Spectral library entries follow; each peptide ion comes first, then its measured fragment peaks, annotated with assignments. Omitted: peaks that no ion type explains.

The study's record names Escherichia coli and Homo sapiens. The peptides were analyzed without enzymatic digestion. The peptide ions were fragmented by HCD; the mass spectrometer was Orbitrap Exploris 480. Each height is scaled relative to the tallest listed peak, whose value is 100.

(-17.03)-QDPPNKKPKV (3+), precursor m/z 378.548
118.086 8 y1
199.071 25 a2
227.066 23 b2
303.196 91 y8³⁺
343.234 25 y3
397.251 14 y7-NH3²⁺
405.764 100 y7²⁺
454.290 81 y8²⁺
468.293 11 internal PNKK
471.325 6 y4
713.469 7 y6
810.522 11 y7
Certainty: 0.99